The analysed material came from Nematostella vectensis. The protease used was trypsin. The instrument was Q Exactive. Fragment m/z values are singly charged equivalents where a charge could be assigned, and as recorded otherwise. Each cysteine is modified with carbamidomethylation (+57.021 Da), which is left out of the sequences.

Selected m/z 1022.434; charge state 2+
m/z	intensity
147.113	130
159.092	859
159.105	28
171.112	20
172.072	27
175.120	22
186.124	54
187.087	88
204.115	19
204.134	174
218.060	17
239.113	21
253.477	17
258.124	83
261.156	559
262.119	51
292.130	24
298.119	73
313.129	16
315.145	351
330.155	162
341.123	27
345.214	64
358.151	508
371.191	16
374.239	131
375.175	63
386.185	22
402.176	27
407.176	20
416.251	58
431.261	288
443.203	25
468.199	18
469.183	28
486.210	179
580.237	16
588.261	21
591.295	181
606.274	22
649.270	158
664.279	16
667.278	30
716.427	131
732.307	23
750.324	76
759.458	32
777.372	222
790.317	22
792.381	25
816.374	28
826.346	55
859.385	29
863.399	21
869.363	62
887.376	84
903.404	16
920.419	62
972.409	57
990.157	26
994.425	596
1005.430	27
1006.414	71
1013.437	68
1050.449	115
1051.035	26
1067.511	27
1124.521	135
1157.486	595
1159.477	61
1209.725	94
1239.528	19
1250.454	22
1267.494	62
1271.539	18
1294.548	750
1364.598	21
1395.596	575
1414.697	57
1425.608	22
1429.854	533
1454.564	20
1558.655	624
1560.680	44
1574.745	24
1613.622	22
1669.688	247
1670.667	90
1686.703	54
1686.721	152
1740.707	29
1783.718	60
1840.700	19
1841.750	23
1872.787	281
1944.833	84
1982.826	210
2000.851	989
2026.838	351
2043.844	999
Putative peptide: [Carbamyl]-GAWQYTHYGCWCGLGGK 85% or something unlisted 15%
Formula: C91H122N26O25S2; Monoisotopic mass: 2042.8516 Da; Intensity explained: 63%; Bonds covered: 15 of 16; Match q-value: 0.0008; Order not shown by the fragments: G9-C10
Marked peaks:
147.113: y_1
159.092: immonium W
171.112: GL internal
172.072: b_2
186.124: y_2-H2O
204.134: y_2
218.060: GC internal
239.113: TH internal
258.124: AW internal
261.156: y_3
292.130: QY internal
315.145: WQ internal
330.155: a_3
358.151: b_3
374.239: y_4
386.185: AWQ internal
402.176: YTH internal
431.261: y_5
468.199: b_4-H2O
469.183: b_4-NH3
486.210: b_4
591.295: y_6
649.270: b_5
732.307: b_6-H2O
750.324: b_6
777.372: y_7
859.385: a_7
869.363: b_7-H2O
887.376: b_7
972.409: y_16++
994.425: y_9
1013.437: precursor-H2O++
1050.449: b_8
1157.486: y_10
1250.454: b_10-NH3
1267.494: b_10
1294.548: y_11
1395.596: y_12
1558.655: y_13
1613.622: b_12
1669.688: y_14-NH3
1686.721: y_14
1783.718: b_14
1872.787: y_15